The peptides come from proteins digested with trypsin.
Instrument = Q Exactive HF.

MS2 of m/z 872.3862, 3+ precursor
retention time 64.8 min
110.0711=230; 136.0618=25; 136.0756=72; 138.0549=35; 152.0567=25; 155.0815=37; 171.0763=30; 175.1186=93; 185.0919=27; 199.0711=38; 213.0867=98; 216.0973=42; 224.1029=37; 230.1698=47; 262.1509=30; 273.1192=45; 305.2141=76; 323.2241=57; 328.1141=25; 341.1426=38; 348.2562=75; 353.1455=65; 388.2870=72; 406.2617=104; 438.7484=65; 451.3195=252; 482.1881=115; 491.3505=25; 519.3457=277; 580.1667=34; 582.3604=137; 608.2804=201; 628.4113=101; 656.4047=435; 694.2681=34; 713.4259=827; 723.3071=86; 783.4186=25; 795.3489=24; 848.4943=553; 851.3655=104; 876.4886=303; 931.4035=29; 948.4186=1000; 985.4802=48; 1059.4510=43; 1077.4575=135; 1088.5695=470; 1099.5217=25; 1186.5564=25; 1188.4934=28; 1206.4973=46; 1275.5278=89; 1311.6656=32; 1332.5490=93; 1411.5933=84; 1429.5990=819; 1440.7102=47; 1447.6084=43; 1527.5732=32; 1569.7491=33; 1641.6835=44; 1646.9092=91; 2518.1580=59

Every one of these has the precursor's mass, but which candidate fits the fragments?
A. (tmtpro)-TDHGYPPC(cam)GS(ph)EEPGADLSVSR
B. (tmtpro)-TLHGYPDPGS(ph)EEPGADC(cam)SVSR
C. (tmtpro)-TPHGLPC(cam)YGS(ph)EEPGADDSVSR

Answer: B, (tmtpro)-TLHGYPDPGS(ph)EEPGADC(cam)SVSR. Matched b and y fragment ions: 3 for A, 16 for B and 3 for C.

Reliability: 99%
Explained peaks:
- immonium H, 110.0711
- immonium Y, 136.0756
- int(PG), 155.0815
- y(1), 175.1186
- int(PD-CO), 185.0919
- int(PD), 213.0867
- y(2), 262.1509
- intact tag, 305.2141
- int(PGAD), 341.1426
- b(1), 406.2617
- b(5)^2, 438.7484
- a(2), 491.3505
- b(2), 519.3457
- int(PGS(ph)EE), 580.1667
- y(5), 608.2804
- a(3), 628.4113
- b(3), 656.4047
- b(4), 713.4259
- y(6), 723.3071
- a(5), 848.4943
- y(8), 851.3655
- b(5), 876.4886
- y(9), 948.4186
- y(10)-H2O, 1059.4510
- y(10), 1077.4575
- b(7), 1088.5695
- y(11)-H2O, 1188.4934
- y(11), 1206.4973
- y(12)-H3PO4, 1275.5278
- b(10)-H3PO4, 1311.6656
- y(13)-H3PO4, 1332.5490
- y(14)-H3PO4, 1429.5990
- b(11)-H3PO4, 1440.7102
- y(14), 1527.5732
- b(12)-H3PO4, 1569.7491
- y(16)-H3PO4, 1641.6835